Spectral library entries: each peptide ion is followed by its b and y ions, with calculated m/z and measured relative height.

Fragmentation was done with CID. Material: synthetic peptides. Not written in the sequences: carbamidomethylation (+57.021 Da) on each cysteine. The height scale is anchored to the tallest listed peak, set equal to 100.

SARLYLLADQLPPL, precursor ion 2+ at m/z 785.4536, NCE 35
229.15 (4)(y2) 315.18 (1)(b3) 326.21 (59)(y3)
409.25 (1)(b7 2+) 428.26 (1)(b4) 439.29 (3)(y4)
502.28 (1)(b9 2+) 566.31 (1)(b10 2+) 567.35 (1)(y5)
591.32 (4)(b5) 622.85 (3)(b11 2+) 671.38 (6)(b12 2+)
682.38 (6)(y6) 704.41 (7)(b6) 706.42 (1)(y12 2+)
719.91 (8)(b13 2+) 753.41 (8)(y7) 817.49 (14)(b7)
866.50 (4)(y8) 888.53 (16)(b8) 979.58 (3)(y9)
1003.56 (3)(b9) 1131.62 (5)(b10) 1142.65 (1)(y10)
1244.70 (100)(b11) 1255.73 (1)(y11) 1341.75 (1)(b12)
1411.83 (1)(y12) 1438.81 (1)(b13)

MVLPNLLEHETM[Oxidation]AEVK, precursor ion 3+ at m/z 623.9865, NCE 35
231.12 (7)(b2) 246.18 (1)(y2) 297.15 (1)(y5 2+)
344.20 (4)(b3) 375.22 (1)(y3) 412.20 (1)(y7 2+)
441.25 (1)(b4) 446.26 (1)(y4) 480.73 (1)(y8 2+)
524.29 (1)(b9 2+) 545.25 (1)(y9 2+) 555.30 (1)(b5)
588.81 (1)(b10 2+) 593.30 (1)(y5) 601.79 (1)(y10 2+)
668.38 (1)(b6) 694.34 (1)(y6) 712.85 (1)(b12 2+)
715.35 (1)(y12 2+) 748.37 (1)(b13 2+) 763.88 (74)(y13 2+)
781.46 (1)(b7) 812.89 (2)(b14 2+) 820.42 (100)(y14 2+)
823.39 (2)(y7) 869.96 (18)(y15 2+) 910.51 (1)(b8)
960.45 (1)(y8) 1047.57 (1)(b9) 1089.49 (1)(y9)
1176.61 (1)(b10) 1202.57 (1)(y10) 1315.66 (1)(y11)
1495.73 (1)(b13)

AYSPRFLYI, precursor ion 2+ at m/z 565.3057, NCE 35
235.11 (31)(b2) 288.15 (1)(b5 2+) 295.17 (54)(y2)
322.14 (24)(b3) 404.74 (4)(y6 2+) 408.25 (2)(y3)
418.23 (9)(b7 2+) 419.19 (1)(b4) 448.26 (40)(y7 2+)
499.76 (99)(b8 2+) 529.79 (6)(y8 2+) 555.32 (5)(y4)
575.29 (4)(b5) 711.42 (2)(y5) 722.36 (4)(b6)
808.47 (59)(y6) 835.45 (81)(b7) 895.50 (100)(y7)
998.51 (53)(b8) 1058.57 (1)(y8)

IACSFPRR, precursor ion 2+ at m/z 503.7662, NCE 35
175.12 (49)(y1) 185.13 (15)(b2) 288.17 (8)(y4 2+)
331.69 (16)(y5 2+) 345.16 (23)(b3) 411.71 (100)(y6 2+)
416.71 (7)(b7 2+) 428.27 (57)(y3) 432.19 (10)(b4)
447.22 (76)(y7 2+) 575.34 (11)(y4) 579.26 (10)(b5)
662.37 (26)(y5) 676.31 (5)(b6) 822.40 (22)(y6)
832.41 (57)(b7) 893.44 (7)(y7)

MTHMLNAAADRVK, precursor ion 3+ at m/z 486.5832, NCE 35
147.11 (2)(y1) 201.64 (13)(y3 2+) 233.10 (10)(b2)
246.18 (2)(y2) 251.10 (1)(b4 2+) 259.16 (1)(y4 2+)
294.68 (9)(y5 2+) 307.64 (1)(b5 2+) 330.20 (15)(y6 2+)
364.66 (3)(b6 2+) 365.71 (8)(y7 2+) 370.15 (10)(b3)
400.18 (12)(b7 2+) 402.28 (8)(y3) 422.74 (11)(y8 2+)
435.70 (20)(b8 2+) 471.22 (4)(b9 2+) 479.28 (14)(y9 2+)
501.19 (5)(b4) 517.31 (22)(y4) 528.73 (3)(b10 2+)
544.80 (46)(y10 2+) 588.35 (73)(y5) 606.78 (6)(b11 2+)
613.33 (97)(y11 2+) 614.28 (100)(b5) 656.32 (17)(b12 2+)
659.38 (22)(y6) 663.85 (71)(y12 2+) 728.32 (6)(b6)
730.42 (7)(y7) 799.36 (15)(b7) 844.46 (3)(y8)
870.40 (4)(b8) 941.43 (1)(b9) 957.55 (2)(y9)
1056.46 (3)(b10) 1088.59 (1)(y10) 1212.56 (1)(b11)